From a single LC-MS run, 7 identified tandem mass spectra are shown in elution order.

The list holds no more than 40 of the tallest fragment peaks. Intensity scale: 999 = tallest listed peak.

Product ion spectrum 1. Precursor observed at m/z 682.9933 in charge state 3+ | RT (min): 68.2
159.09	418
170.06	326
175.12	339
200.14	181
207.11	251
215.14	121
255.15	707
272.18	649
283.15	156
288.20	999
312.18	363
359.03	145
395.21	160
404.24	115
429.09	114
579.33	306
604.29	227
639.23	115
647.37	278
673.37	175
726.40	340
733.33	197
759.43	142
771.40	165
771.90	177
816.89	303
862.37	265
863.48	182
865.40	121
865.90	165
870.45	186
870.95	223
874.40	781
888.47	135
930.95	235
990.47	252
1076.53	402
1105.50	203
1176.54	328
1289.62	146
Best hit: WLDTNQLADKEEYEHR (confidence 99%)
Elemental formula: C89H131N25O31
Precursor error: +6.7 ppm
Protein's organism: Ixodes scapularis
Peak identities:
mz,ion
159.09,imm. W
175.12,y1
272.18,a2
312.18,y2
604.29,y4
733.33,y5
816.89,y13²⁺
862.37,y6
865.40,y14-H2O²⁺
865.90,y14-NH3²⁺
874.40,y14²⁺
930.95,y15²⁺
990.47,y7
1105.50,y8
1176.54,y9
1289.62,y10

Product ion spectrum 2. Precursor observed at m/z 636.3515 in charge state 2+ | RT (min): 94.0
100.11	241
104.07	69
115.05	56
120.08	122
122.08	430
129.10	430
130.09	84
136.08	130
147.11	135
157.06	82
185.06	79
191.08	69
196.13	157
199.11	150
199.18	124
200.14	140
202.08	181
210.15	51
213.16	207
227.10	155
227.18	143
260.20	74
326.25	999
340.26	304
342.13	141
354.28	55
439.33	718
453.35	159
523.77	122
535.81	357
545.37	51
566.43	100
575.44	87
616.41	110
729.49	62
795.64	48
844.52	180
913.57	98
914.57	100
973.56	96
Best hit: SNPEDLATAILK (confidence 99%)
Elemental formula: C55H94N14O20
Precursor error: +9.1 ppm
Protein's organism: Ixodes scapularis
Peak identities:
mz,ion
129.10,y1-H2O
130.09,y1-NH3
147.11,y1
185.06,b2-NH3
202.08,b2
260.20,y2
535.81,y10²⁺
545.37,y5
616.41,y6
729.49,y7
844.52,y8
973.56,y9

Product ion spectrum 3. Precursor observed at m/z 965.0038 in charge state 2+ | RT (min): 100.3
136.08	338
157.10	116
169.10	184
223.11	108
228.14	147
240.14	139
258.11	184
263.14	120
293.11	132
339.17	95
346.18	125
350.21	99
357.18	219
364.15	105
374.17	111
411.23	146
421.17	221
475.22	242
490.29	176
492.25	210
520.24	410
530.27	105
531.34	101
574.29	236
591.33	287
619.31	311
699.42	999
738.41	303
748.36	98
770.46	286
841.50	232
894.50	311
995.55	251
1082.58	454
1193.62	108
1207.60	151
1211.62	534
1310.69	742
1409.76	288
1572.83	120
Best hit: VGAEYVVESTGVFTTLEK (confidence 99%)
Elemental formula: C87H137N19O30
Precursor error: +7.9 ppm
Protein's organism: Ixodes scapularis
Peak identities:
mz,ion
136.08,imm. Y
157.10,b2
228.14,b3
258.11,internal GAE
263.14,internal YV
293.11,internal EY
339.17,b4-H2O
357.18,b4
364.15,internal AEY
421.17,internal GAEY
490.29,y4
492.25,a5
520.24,b5
619.31,b6
738.41,y6
894.50,y8
995.55,y9
1082.58,y10
1193.62,y11-H2O
1211.62,y11
1310.69,y12
1409.76,y13
1572.83,y14

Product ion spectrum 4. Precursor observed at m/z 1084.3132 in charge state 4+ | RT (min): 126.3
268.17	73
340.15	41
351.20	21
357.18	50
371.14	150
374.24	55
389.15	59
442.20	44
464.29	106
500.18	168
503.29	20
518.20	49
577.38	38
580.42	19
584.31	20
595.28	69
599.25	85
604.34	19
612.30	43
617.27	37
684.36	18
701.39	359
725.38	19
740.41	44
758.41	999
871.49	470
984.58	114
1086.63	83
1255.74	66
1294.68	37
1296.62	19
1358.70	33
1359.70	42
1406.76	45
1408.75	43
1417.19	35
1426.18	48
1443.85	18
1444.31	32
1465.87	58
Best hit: EMQEVETNLQEVVFDHLHSVAFQGTPLGLTILGPTENIK (confidence 90%)
Elemental formula: C193H305N49O62S
Precursor error: +6.8 ppm
Protein's organism: Ixodes scapularis
Peak identities:
mz,ion
268.17,internal PLG
351.20,y6²⁺
357.18,internal QEV
371.14,b3-H2O
374.24,y3
389.15,b3
442.20,internal PTEN
500.18,b4-H2O
503.29,y4
518.20,b4
599.25,b5-H2O
604.34,y5
617.27,b5
684.36,y6-NH3
701.39,y6
740.41,y7-H2O
758.41,y7
871.49,y8
984.58,y9
1255.74,y12
1426.18,b25-H2O²⁺
1465.87,y14

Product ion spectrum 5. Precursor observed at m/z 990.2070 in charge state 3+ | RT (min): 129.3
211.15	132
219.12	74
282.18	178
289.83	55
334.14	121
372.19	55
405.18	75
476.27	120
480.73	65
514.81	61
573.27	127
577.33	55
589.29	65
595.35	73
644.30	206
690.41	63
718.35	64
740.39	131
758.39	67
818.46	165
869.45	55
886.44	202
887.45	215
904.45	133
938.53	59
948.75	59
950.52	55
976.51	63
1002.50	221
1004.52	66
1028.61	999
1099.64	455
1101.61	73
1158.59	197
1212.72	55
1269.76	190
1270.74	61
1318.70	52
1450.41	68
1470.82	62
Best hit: AFADALESVPLALAENSGLAPIQTLTEVK (confidence 90%)
Elemental formula: C133H218N32O44
Precursor error: +6.3 ppm
Protein's organism: Ixodes scapularis
Peak identities:
mz,ion
211.15,internal PL
219.12,b2
282.18,internal PLA
334.14,internal FAD
372.19,internal NSGL
405.18,b4
476.27,y4
514.81,y9²⁺
589.29,b6
690.41,y6
718.35,b7
818.46,y7
886.44,b9-H2O
904.45,b9
1028.61,y9
1099.64,y10
1212.72,y11
1269.76,y12
1470.82,y14
Likely interfering peptide: TLSSSTQASIEIDSLFEGVDFYSTITR (3+, m/z 989.83): y5 577.33, b10 976.51, y8 1002.50, y10 1158.59

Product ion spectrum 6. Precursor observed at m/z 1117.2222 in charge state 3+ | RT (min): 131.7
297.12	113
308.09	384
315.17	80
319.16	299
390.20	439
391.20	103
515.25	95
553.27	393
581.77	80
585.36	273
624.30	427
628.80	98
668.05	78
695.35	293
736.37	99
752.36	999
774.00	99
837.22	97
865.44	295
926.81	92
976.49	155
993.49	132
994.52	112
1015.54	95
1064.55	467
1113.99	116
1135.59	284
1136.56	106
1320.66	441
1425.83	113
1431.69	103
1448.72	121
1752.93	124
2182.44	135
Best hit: QANFENDLQTLGSAVEAIQGQAAQLGAAYAGDK (confidence 90%)
Elemental formula: C143H225N41O52
Precursor error: +6.7 ppm
Peak identities:
mz,ion
297.12,b3-NH3
319.16,y3
390.20,y4
553.27,y5
624.30,y6
695.35,y7
752.36,y8
865.44,y9
976.49,y10-NH3
993.49,y10
1064.55,y11
1135.59,y12
1320.66,y14
1431.69,y15-NH3
1448.72,y15

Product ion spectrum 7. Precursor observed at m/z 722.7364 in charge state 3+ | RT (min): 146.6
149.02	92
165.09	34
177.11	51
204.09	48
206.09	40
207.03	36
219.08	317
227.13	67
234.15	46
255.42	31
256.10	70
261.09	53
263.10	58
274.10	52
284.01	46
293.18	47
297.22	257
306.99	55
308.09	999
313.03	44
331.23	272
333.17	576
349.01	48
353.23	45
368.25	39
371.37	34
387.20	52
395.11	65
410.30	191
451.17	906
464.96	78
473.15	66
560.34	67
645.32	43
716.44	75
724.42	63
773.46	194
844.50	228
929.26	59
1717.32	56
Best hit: DSAVVSFLKDFIAGGVAAAISK (confidence 90%)
Elemental formula: C99H160N24O30
Precursor error: +6.5 ppm
Protein's organism: Ixodes scapularis
Peak identities:
mz,ion
234.15,y2
256.10,b3-H2O
274.10,b3
560.34,y6
716.44,y8
773.46,y9
844.50,y10

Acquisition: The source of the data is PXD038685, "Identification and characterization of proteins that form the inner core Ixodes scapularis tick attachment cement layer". Species listed for the study: Ixodes scapularis and Oryctolagus cuniculus. Laser-captured cement from skin cryosections extracted in urea buffer, reduced (TCEP), alkylated (iodoacetamide), trypsin-digested in solution; nanoflow reversed-phase C18 LC-MS/MS on Easy NanoLC II with Q Exactive, searched against tick and rabbit proteins. Conditions of this sample: extract: urea protein extract, trypsin digest. Digestion was done with trypsin. Spectra from Q Exactive HF.